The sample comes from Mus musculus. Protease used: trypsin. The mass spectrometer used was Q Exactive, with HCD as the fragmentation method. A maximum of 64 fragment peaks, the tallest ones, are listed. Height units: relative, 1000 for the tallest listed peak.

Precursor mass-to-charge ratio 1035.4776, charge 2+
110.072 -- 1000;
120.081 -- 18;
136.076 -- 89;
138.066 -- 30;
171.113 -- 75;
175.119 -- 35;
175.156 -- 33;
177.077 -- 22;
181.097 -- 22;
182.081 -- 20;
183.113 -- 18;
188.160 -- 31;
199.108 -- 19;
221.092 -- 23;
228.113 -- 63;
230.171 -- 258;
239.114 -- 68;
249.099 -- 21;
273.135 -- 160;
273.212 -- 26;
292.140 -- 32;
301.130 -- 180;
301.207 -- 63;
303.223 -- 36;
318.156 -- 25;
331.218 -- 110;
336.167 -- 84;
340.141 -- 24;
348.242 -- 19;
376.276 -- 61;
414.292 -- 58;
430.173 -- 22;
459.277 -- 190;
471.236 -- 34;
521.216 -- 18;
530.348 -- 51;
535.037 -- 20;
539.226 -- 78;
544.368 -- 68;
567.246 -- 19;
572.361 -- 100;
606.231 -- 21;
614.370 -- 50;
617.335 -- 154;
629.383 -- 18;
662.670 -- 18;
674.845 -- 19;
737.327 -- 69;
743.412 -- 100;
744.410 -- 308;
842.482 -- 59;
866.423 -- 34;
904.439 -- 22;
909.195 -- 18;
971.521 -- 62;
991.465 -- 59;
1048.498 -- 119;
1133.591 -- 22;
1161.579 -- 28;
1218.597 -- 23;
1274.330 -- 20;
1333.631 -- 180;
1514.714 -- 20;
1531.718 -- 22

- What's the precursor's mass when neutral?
  The expression (m/z − 1.00728) × 2 evaluates to 2068.941 Da.

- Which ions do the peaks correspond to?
  182.081 y1 +Y | 539.226 y4 +HYG | 737.327 y6 +PT | 331.218 b1 +[TMT6plex]-T | 459.277 b2 +Q | 572.361 b3 +L | 629.383 b4 +G | 744.410 b5 +D | 904.439 b6 +C[Carbamidomethyl] | 991.465 b7 +S | 1048.498 b8 +G | 1161.579 b9 +I | 1218.597 b10 +G | 1333.631 b11 +D | 1531.718 b13 +PT | 221.092 y2-H2O | 521.216 y4-H2O | 1514.714 b13-NH3 | 303.223 a1 | 544.368 a3 | 1133.591 a9 | 171.113 internal-LG | 181.097 internal-PT-H2O | 199.108 internal-PT | 239.114 internal-TH | 273.135 internal-HY-CO | 301.130 internal-HY | 318.156 internal-PTH-H2O | 336.167 internal-PTH | 110.072 immonium H | 136.076 immonium Y | 230.171 whole tag

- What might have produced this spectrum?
  [TMT6plex]-TQLGDC[Carbamidomethyl]SGIGDPTHYGY
Certainty: 99%
Other contenders: none in contention

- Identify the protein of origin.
  Sodium/potassium-transporting ATPase subunit beta-2 (Atp1b2, P14231), residues 155 to 171.